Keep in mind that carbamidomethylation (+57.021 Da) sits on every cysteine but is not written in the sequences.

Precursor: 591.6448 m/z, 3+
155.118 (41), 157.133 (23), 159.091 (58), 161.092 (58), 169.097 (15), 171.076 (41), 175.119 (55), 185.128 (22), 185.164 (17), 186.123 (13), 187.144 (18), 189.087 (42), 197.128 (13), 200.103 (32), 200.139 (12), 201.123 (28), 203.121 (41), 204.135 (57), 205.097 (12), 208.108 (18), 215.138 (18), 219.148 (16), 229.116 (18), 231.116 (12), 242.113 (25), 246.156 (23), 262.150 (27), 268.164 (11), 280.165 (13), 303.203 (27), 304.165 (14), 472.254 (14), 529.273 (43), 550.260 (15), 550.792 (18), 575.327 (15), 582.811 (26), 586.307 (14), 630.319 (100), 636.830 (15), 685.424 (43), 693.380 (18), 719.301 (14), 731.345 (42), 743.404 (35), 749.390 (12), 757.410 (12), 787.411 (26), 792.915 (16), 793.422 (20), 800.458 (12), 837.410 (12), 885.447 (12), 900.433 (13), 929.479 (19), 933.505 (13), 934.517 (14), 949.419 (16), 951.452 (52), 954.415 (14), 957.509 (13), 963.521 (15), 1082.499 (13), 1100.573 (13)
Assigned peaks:
204.135,y2+ +GK
303.203,y3+ +V
685.424,y7+
800.458,y8+ +D
963.521,y9+ +Y
1100.573,y10+ +H
550.792,y10++
586.307,y11++ +A
636.830,y12++ +T
693.380,y13++ +I
757.410,y14++ +Q
792.915,y15++ +A
189.087,b2+ +TS
186.123,y2-H2O+
171.076,b2-H2O+
242.113,b3-H2O+
161.092,a2+
793.422,y15++ 13C
First choice: TSAQITAHYDPATLVGK - 0.99
Modified residues: none; Precursor error: +1.2 ppm; Share of listed intensity explained: 30%; Backbone bonds with an ion: 11 of 16; Residues whose order the peaks leave open: T1-S2, P11-L14, G16-K17
Looks chimeric with: VMNADRFDLT (2+, m/z 591.28): b2+ 231.116, y7+ 837.410, b8+ 949.419, y8+ 951.452, y9+ 1082.499

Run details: Species listed for the study: Alteromonas macleodii and Ruegeria pomeroyi DSS-3. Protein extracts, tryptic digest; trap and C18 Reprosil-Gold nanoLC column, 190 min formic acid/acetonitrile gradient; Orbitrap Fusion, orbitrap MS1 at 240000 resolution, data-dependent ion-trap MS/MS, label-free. Experimental condition: strain: DSS-3; material: cells; medium: acetate. Protease: trypsin. The instrument used was Orbitrap Fusion.